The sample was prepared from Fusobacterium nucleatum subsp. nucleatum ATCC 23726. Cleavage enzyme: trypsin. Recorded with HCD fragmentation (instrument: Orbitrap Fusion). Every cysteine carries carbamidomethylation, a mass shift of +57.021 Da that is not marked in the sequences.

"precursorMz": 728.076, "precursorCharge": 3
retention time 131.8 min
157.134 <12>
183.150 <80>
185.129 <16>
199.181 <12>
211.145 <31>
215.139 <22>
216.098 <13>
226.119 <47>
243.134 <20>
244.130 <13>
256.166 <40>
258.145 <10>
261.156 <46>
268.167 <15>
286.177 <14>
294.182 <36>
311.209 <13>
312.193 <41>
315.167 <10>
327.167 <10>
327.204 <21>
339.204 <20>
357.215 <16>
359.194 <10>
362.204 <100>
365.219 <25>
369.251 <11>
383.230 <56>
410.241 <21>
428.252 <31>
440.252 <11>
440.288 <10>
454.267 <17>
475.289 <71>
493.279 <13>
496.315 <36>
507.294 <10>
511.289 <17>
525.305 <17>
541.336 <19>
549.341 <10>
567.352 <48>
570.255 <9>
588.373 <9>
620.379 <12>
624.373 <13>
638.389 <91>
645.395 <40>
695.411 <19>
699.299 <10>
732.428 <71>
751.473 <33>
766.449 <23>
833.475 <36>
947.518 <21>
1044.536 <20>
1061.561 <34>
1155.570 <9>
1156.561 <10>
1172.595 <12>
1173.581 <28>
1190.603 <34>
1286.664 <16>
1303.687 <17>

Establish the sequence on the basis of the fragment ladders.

The precursor ion at m/z 728.076 carries charge 3+, so its neutral mass is 2181.206 Da.

y-ion ladder, read starting at the C-terminus, from H2O plus a proton (19.018):
y2 261.156: +242.138 = a gap consistent with E + L/I, or K + N
y3 362.204: +101.048 = T
y4 475.289: +113.085 = L/I
y5 588.373: +113.084 = L/I
y6 645.395: +57.022 = G
y7 732.428: +87.033 = S
y8 833.475: +101.047 = T
y9 947.518: +114.043 = N
y10 1061.561: +114.043 = N
y11 1190.603: +129.042 = E
y12 1303.687: +113.084 = L/I
The last y ion falls 878.53 short of MH+, which corresponds to an unassigned stretch

The b series is read from the N-terminus and starts from a proton (1.007):
b ion 226.119: +225.112 = a gap consistent with P + Q
b ion 339.204: +113.085 = L/I
b ion 440.252: +101.048 = T
b ion 511.289: +71.037 = A
b ion 624.373: +113.084 = L/I
b ion 695.411: +71.038 = A
b ion 766.449: +71.038 = A

From b 766.449, y 1303.687 and the neutral mass: 113.08 = L/I

Putting the steps together: {225.112}LTALAALLENNTSGLLT{242.138}. This is not a full sequence. Mass does not tell L from I, so L stands for either.

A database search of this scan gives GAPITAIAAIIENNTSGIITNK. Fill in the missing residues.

- GAP: calculated 225.111, observed 225.112
- NK: calculated 242.138, observed 242.138
Calculated mass 2181.200 Da; observed 2181.206 Da.

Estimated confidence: 0.99
Annotation:
362.204,y3
183.150,internal-PI-CO
475.289,y4
732.428,y7
383.230,internal-APIT
567.352,internal-PITAIA
226.119,b3
261.156,y2
312.193,internal-PIT
256.166,internal-AIA
645.395,y6
833.475,y8
294.182,internal-PIT-H2O
496.315,internal-PITAI
1190.603,y11
1061.561,y10
211.145,internal-PI
1173.581,y11-NH3
766.449,b9
215.139,internal-IT
947.518,y9
327.204,internal-AIAA
339.204,b4
243.134,internal-IE
1044.536,y10-NH3
695.411,b8
511.289,b6
1303.687,y12
357.215,internal-TAIA
185.129,internal-AI
1286.664,y12-NH3
286.177,y5-NH3^2
493.279,b6-H2O
624.373,b7
244.130,y2-NH3
311.209,a4
216.098,internal-NT
157.134,internal-AI-CO
1172.595,y11-H2O
369.251,internal-IAAI
440.252,b5
258.145,internal-SGI
359.194,internal-TSGI
588.373,y5